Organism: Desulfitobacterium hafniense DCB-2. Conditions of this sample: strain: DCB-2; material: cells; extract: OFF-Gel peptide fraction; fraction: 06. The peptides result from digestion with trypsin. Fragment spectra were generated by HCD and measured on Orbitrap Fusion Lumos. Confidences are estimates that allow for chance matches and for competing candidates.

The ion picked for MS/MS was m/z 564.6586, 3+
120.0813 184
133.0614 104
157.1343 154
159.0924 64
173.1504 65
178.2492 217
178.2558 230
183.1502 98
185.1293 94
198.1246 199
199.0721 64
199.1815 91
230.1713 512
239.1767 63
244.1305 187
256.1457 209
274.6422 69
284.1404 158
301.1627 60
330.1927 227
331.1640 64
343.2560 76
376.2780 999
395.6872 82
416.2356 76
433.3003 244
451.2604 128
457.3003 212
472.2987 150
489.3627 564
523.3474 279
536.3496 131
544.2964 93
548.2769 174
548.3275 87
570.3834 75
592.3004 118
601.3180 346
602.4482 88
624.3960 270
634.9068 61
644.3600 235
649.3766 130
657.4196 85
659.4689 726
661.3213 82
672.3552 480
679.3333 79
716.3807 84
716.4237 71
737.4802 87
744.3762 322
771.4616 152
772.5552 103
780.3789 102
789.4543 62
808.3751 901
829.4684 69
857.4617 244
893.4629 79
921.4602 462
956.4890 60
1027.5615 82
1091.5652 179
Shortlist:
1. (tmt)-GEQGAPWLTFK(tmt) - almost certain, 99%
Modifications: a TMT 6/10/11-plex tag on the N-terminus and a TMT 6/10/11-plex tag on K11; Elemental formula: C74[13C]8H124N16[15N]2O20; Calculated monoisotopic mass: 1690.9448 Da; Precursor mass error: +5.4 ppm; Bonds covered: 8 of 10; Protein match: ABC transporter, CydDC cysteine exporter (CydDC-E) family, permease/ATP-binding protein CydD (Dhaf_1312, B8G250); Precursor neutral mass: 1690.954 Da; Order not fixed by the main ion series: G1-E2, P6-W7
Peak assignments:
* 120.0813 = imm. F
* 159.0924 = imm. W
* 230.1713 = cleaved tag
* 376.2780 = y1
* 416.2356 = b2
* 523.3474 = y2
* 544.2964 = b3
* 601.3180 = b4
* 624.3960 = y3
* 644.3600 = a5
* 672.3552 = b5
* 737.4802 = y4